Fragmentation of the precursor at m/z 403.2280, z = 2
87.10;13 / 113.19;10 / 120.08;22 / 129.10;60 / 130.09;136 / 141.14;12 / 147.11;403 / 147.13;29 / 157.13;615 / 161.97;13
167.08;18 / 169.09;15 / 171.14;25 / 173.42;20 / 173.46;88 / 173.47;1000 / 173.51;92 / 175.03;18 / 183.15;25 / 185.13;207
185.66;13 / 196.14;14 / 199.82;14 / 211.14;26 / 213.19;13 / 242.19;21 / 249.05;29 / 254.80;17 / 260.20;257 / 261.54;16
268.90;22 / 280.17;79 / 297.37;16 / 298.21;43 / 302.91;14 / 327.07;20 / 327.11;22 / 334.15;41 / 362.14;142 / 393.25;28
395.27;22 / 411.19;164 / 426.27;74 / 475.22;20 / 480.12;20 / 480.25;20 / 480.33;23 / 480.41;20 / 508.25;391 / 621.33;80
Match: AIIPC(triox)IK
ID confidence: weak
Alternatives: AILPC(triox)IK (weak)
The sequence fits with Ile and with Leu.
Precursor neutral mass: 804.441 Da
Assigned peaks for the first candidate: 129.10 is y1-H2O, 130.09 is y1-NH3, 147.11 is y1, 157.13 is a2, 185.13 is b2, 242.19 is y2-H2O, 249.05 is internal PC(triox), 260.20 is y2, 298.21 is b3, 362.14 is internal IPC(triox), 395.27 is b4, 411.19 is y3, 475.22 is internal IIPC(triox), 508.25 is y4, 621.33 is y5

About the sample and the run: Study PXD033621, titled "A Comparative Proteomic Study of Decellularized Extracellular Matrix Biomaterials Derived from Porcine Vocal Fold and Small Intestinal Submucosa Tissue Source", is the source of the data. Source species: Sus scrofa. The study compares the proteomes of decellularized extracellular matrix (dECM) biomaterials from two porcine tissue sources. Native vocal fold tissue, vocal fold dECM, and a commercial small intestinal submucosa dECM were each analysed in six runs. Sample conditions: material: small intestinal submucosa; treatment: decellularized (commercial). Proteins were cut into peptides with trypsin. Mass spectrometer: Orbitrap Fusion.